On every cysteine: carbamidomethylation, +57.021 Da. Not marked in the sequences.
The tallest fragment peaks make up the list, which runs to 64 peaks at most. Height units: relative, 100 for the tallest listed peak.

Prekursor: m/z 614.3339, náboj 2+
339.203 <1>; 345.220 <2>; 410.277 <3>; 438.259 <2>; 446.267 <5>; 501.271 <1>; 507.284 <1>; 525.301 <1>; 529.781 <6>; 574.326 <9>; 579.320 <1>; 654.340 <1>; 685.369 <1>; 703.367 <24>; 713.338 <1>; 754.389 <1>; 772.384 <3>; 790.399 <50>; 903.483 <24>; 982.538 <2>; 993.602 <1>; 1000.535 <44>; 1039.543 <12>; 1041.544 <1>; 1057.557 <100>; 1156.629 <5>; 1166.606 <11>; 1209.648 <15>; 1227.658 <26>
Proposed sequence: AVGPLSEQTGLR
Estimated probability: 0.99
Modified residues: none; Elemental formula: C52H90N16O18; Error: -7.0 ppm; Matched intensity: 87%; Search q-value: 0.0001; Order not fixed by the main ion series: G10-R12
Fragment assignments:
345.220  y3
446.267  y4
574.326  y5
703.367  y6
790.399  y7
903.483  y8
1000.535  y9
1057.557  y10
1156.629  y11
525.301  b6
654.340  b7
772.384  y7-H2O
1039.543  y10-H2O
507.284  b6-H2O
1227.658  parent

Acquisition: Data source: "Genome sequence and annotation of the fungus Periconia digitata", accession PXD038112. organism=Periconia digitata. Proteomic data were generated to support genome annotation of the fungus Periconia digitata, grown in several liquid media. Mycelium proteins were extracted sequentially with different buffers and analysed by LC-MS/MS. The sample: strain: Y3 (CNCM I-4278); material: mycelium. The protease used was trypsin. The data come from timsTOF Pro.